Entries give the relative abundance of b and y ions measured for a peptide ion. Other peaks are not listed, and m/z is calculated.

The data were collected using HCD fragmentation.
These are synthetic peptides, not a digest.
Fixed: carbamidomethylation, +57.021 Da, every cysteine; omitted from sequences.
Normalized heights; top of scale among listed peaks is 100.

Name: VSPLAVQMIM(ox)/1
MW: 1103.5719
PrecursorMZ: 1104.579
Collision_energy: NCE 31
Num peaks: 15
166.0532 41 y1
187.1077 3 b2
279.1373 60 y2
284.1605 8 b3
397.2445 16 b4
410.1778 24 y3
468.2816 100 b5
538.2364 32 y4
567.3501 51 b6
637.3048 11 y5
695.4086 35 b7
708.3419 3 y6
826.4492 36 b8
918.4787 23 y8
939.5332 8 b9

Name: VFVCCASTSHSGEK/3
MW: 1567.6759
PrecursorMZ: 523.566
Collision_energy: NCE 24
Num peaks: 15
147.1128 1 y1
247.1441 27 b2
346.2125 4 b3
420.2089 1 y4
452.2120 1 y9^2
532.2273 7 y10^2
557.2678 1 y5
612.2426 42 y11^2
644.2998 2 y6
661.7768 100 y12^2
735.3110 30 y13^2
745.3475 3 y7
832.3795 5 y8
903.4166 3 y9
1063.4473 5 y10

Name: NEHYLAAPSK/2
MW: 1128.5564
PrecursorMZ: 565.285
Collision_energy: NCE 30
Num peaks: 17
147.1128 29 y1
234.1448 18 y2
244.0928 8 b2
331.1976 85 y3
381.1517 39 b3
402.2347 24 y4
443.7427 100 y8^2
473.2718 23 y5
508.2640 13 y9^2
544.2150 25 b4
586.3559 38 y6
657.2991 18 b5
728.3362 27 b6
749.4192 59 y7
799.3734 45 b7
886.4781 30 y8
983.4581 3 b9